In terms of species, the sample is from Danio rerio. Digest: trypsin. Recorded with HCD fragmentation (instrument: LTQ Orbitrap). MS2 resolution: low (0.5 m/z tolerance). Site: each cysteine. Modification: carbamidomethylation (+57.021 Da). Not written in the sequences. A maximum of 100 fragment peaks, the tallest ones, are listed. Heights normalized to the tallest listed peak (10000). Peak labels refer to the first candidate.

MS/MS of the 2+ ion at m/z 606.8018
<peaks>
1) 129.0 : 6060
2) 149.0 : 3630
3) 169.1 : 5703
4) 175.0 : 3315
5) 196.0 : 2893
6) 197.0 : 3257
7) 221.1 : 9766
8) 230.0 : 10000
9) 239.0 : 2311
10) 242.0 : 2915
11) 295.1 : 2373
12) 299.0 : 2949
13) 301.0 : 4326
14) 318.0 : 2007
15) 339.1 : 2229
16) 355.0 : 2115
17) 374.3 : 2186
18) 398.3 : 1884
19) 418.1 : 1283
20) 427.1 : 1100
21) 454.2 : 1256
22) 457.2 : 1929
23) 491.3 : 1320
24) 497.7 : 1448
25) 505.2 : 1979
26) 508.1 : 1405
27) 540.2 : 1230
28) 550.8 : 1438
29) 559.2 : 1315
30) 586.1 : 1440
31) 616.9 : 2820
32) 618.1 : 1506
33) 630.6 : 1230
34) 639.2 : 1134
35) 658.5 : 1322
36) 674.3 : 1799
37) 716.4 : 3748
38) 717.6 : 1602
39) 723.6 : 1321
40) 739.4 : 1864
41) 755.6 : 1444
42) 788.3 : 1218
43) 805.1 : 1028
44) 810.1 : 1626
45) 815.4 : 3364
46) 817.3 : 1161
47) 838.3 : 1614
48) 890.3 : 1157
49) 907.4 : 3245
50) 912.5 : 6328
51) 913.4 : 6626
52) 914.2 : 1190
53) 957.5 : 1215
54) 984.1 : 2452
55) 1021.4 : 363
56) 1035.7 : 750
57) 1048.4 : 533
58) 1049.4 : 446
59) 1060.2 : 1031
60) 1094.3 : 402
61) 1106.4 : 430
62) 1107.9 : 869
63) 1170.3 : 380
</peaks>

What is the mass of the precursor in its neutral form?
With 1.00728 as the proton mass, (m/z − 1.00728) × 2 = 1211.589 Da.

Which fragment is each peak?
175.0 y1 +R; 716.4 y6; 815.4 y7 +V; 912.5 y8 +P; 230.0 b2 +ND; 301.0 b3 +A; 398.3 b4 +P; 1021.4 b10-NH3

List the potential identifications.
NDAPVVQEQGR (prob. 0.99)

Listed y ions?
y1, y6, y7 and y8.

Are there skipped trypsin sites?
Zero missed sites.

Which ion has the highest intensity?
The peak at m/z 230.0 is the ion b2, which here means the first 2 residues (ND), charge 1+.

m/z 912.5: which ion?
The peak at m/z 912.5 belongs to y8, i.e. the last 8 residues (PVVQEQGR), charge 1+.